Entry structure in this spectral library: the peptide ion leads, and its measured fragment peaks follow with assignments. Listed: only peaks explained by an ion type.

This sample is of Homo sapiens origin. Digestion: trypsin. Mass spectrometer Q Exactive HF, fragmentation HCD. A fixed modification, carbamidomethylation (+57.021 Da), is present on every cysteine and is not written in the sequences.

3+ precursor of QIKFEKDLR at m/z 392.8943
84.045	13	imm. E-H2O
84.081	47	imm. K-NH3
86.097	100	imm. L/I
101.072	9	a1
102.055	9	imm. E
120.081	28	imm. F
175.119	19	y1
288.203	51	y2
386.894	51	precursor-H2O³⁺
387.224	58	precursor-NH3³⁺
403.231	27	y3
468.268	8	y7²⁺
500.283	8	b4-NH3
531.321	10	y4
P(correct): 98%

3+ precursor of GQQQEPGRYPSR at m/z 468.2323
101.072	8	imm. Q
136.076	6	imm. Y
169.061	26	b2-NH3
175.119	20	y1
186.088	30	b2
297.120	5	b3-NH3
359.206	8	y3
408.213	6	y7-NH3²⁺
416.725	78	y7²⁺
472.242	6	y8-H2O²⁺
481.248	24	y8²⁺
522.268	4	y4
536.272	6	y9-H2O²⁺
536.767	15	y9-NH3²⁺
545.276	46	y9²⁺
600.300	16	y10-H2O²⁺
600.795	42	y10-NH3²⁺
609.306	100	y10²⁺
664.825	5	y11-NH3²⁺
665.322	6	y11-NH3²⁺+i
815.419	6	y7-NH3
P(correct): 99%

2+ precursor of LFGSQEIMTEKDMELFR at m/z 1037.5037
175.119	13	y1
216.100	5	int SQ
233.165	21	a2
261.160	11	b2
318.182	7	b3
345.139	7	int SQE
402.165	10	int GSQE
435.272	10	y3
533.277	7	b5
634.322	7	a6
644.304	7	b6-H2O
662.314	18	b6
695.358	27	y5
775.397	10	b7
810.379	17	y6
826.395	6	y13-H2O²⁺
826.889	8	y13-NH3²⁺
835.398	9	y13²⁺
878.914	15	y14²⁺
907.429	33	y15²⁺
938.479	29	y7
980.966	21	y16²⁺
1028.489	17	precursor-H2O²⁺
1067.520	27	y8
1168.566	64	y9
1299.608	100	y10
1379.640	5	b12
1380.639	6	b12+i
1412.694	50	y11
1541.748	29	y12
1669.769	9	y13
1813.838	19	y15
P(correct): 99%

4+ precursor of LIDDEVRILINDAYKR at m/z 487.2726
175.119	34	y1
199.180	100	a2
466.276	25	y3
537.314	45	y4
573.974	38	y14³⁺
574.310	45	y14³⁺+i
652.337	37	y5
680.908	27	y11²⁺
766.385	59	y6
802.935	31	y13²⁺
841.438	58	b7
860.452	45	y14²⁺
879.477	20	y7
954.522	26	b8
P(correct): 99%